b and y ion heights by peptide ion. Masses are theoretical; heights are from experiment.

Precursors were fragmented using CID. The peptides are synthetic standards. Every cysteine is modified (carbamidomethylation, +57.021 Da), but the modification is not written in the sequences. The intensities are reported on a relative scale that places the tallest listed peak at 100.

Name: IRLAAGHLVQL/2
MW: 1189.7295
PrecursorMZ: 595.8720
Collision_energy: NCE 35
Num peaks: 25
260.160 7 y2
270.192 1 b2
305.190 1 y5++
359.229 4 y3
360.219 11 b7++
369.219 1 y7++
383.277 1 b3
416.761 25 b8++
454.314 3 b4
461.279 1 y9++
466.295 27 b9++
472.313 2 y4
525.351 3 b5
530.325 100 b10++
539.330 5 y10++
582.372 3 b6
609.372 1 y5
666.393 2 y6
719.431 10 b7
737.430 2 y7
808.468 1 y8
832.515 16 b8
921.552 2 y9
931.584 38 b9
1059.642 1 b10

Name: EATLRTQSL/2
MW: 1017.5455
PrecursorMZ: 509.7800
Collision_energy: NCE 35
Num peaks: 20
201.087 36 b2
219.134 100 y2
286.164 1 b5++
302.135 9 b3
336.687 1 b6++
347.193 12 y3
359.216 1 y6++
400.717 22 b7++
409.740 27 y7++
415.219 4 b4
444.233 57 b8++
448.240 36 y4
571.320 15 b5
604.341 62 y5
672.367 7 b6
717.425 19 y6
800.426 44 b7
818.473 30 y7
887.458 6 b8
889.510 6 y8

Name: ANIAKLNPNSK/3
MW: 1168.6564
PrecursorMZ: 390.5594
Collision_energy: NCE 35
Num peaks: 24
147.113 1 y1
186.087 26 b2
223.124 7 y4++
234.145 1 y2
249.655 1 b5++
280.145 1 y5++
299.171 11 b3
306.197 1 b6++
336.687 1 y6++
348.188 1 y3
363.219 2 b7++
370.208 2 b4
400.735 26 y7++
436.253 100 y8++
445.241 11 y4
468.767 1 b9++
492.795 80 y9++
498.303 1 b5
512.283 1 b10++
549.817 12 y10++
559.283 2 y5
611.388 1 b6
672.367 1 y6
725.430 1 b7

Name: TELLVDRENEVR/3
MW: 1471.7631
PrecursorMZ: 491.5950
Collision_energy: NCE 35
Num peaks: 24
175.119 1 y1
202.119 1 y3++
231.098 21 b2
259.140 1 y4++
274.187 3 y2
344.182 8 b3
401.712 1 y6++
403.230 1 y3
414.235 1 b7++
457.266 4 b4
459.225 7 y7++
478.756 1 b8++
508.760 22 y8++
517.273 1 y4
535.777 1 b9++
556.334 1 b5
565.302 29 y9++
600.299 1 b10++
621.844 100 y10++
646.315 1 y5
671.361 1 b6
686.365 3 y11++
956.505 1 b8
1199.590 1 b10

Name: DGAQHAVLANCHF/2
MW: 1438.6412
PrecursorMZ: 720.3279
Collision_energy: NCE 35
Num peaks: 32
244.093 4 b3
303.145 17 y2
340.162 1 b7++
372.151 4 b4
381.174 2 y6++
432.222 1 b9++
463.176 13 y3
466.226 5 y8++
489.244 2 b10++
509.210 25 b5
534.756 21 y9++
569.259 4 b11++
577.219 30 y4
580.247 61 b6
598.785 6 y10++
634.304 10 y11++
637.788 37 b12++
648.256 59 y5
662.814 100 y12++
679.316 70 b7
761.340 76 y6
792.400 46 b8
860.408 69 y7
863.437 40 b9
931.445 69 y8
977.480 17 b10
1068.504 40 y9
1137.511 28 b11
1196.563 1 y10
1267.600 1 y11
1274.569 1 b12
1324.621 1 y12

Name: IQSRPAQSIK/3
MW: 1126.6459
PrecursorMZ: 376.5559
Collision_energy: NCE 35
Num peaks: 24
130.602 4 y2++
147.113 9 y1
174.118 1 y3++
242.150 100 b2
243.145 24 b4++
260.197 2 y2
273.666 1 y5++
291.672 1 b5++
322.192 8 y6++
327.190 3 b6++
329.182 3 b3
347.229 4 y3
391.219 2 b7++
475.287 4 y4
485.283 4 b4
491.277 10 b9++
546.325 1 y5
582.336 1 b5
643.377 10 y6
653.373 1 b6
781.432 1 b7
799.478 1 y7
868.464 5 b8
886.510 1 y8

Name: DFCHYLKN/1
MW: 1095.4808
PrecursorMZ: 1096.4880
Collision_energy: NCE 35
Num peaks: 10
374.240 1 y3
423.133 1 b3
537.303 2 y4
560.192 15 b4
674.362 4 y5
723.255 66 b5
834.393 4 y6
836.340 100 b6
964.435 48 b7
981.461 18 y7

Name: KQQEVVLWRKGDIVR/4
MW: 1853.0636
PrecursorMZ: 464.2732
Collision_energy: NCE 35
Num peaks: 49
175.119 2 y1
193.113 1 b3++
194.139 1 y3++
229.810 1 y6+++
251.653 1 y4++
257.161 2 b2
257.635 2 b4++
274.187 1 y2
280.164 1 y5++
281.843 1 y7+++
307.169 2 b5++
343.870 3 y8+++
344.211 3 y6++
356.703 1 b6++
381.565 22 y9+++
385.219 2 b3
387.271 10 y3
413.245 1 b7++
414.587 21 y10+++
422.262 3 y7++
432.591 1 b10+++
447.610 5 y11+++
489.940 8 b12+++
490.624 8 y12+++
502.298 1 y4
514.262 15 b4
515.301 38 y8++
527.635 8 b13+++
533.311 3 y13+++
559.320 2 y5
571.843 100 y9++
575.997 11 y14+++
584.335 1 b9++
613.330 21 b5
621.378 60 y10++
648.383 2 b10++
670.912 4 y11++
676.893 1 b11++
687.415 1 y6
712.399 9 b6
734.407 1 b12++
735.433 2 y12++
790.949 1 b13++
799.462 1 y13++
825.483 1 b7
840.483 1 b14++
1142.679 1 y9
1167.663 1 b9
1295.758 1 b10

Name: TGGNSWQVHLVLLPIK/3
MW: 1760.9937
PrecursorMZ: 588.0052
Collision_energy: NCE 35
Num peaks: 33
179.128 1 y3++
216.098 5 b3
260.197 3 y2
292.213 1 y5++
330.141 8 b4
357.250 11 y3
398.289 1 y7++
417.173 5 b5
466.818 14 y8++
470.334 9 y4
484.223 5 b9++
516.352 12 y9++
540.765 5 b10++
580.382 13 y10++
583.418 1 y5
603.252 4 b6
646.841 3 b12++
673.421 78 y11++
682.486 7 y6
703.383 4 b13++
716.937 67 y12++
731.311 3 b7
751.909 6 b14++
773.959 31 y13++
795.570 15 y7
802.470 100 y14++
808.451 5 b15++
830.980 56 y15++
932.629 3 y8
1031.698 2 y9
1159.756 2 y10
1179.591 1 b11
1345.835 1 y11

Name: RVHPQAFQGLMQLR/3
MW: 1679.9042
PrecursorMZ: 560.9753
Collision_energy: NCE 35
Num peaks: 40
175.119 4 y1
197.121 1 b3++
208.634 1 y3++
245.648 2 b4++
256.177 4 b2
274.155 3 y4++
288.203 4 y2
309.677 23 b5++
345.196 30 b6++
359.207 3 y6++
393.236 72 b3
416.262 11 y3
418.730 22 b7++
423.237 6 y7++
482.759 50 b8++
490.288 5 b4
511.270 31 b9++
532.289 27 y9++
547.302 34 y4
567.812 6 b10++
596.319 2 y10++
618.347 9 b5
633.332 5 b11++
644.845 100 y11++
660.386 12 y5
689.384 14 b6
697.362 26 b12++
713.375 4 y12++
717.408 55 y6
753.904 9 b13++
762.909 2 y13++
836.453 11 b7
845.466 25 y7
964.511 2 b8
992.535 11 y8
1021.533 1 b9
1063.572 8 y9
1134.617 1 b10
1191.630 1 y10
1265.657 1 b11

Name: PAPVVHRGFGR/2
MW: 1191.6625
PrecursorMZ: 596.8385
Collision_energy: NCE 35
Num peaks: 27
169.097 2 b2
175.119 2 y1
232.140 2 y2
266.150 2 b3
301.176 1 b6++
365.199 6 y6++
365.218 6 b4
379.209 1 y3
379.227 1 b7++
414.733 3 y7++
436.230 23 y4
464.267 5 y8++
464.287 5 b5
481.272 6 b9++
512.794 100 y9++
548.312 20 y10++
592.331 1 y5
601.346 1 b6
729.390 9 y6
757.447 8 b7
814.468 1 b8
828.459 4 y7
927.527 2 y8
961.537 1 b9
1018.558 12 b10
1024.580 4 y9
1095.617 1 y10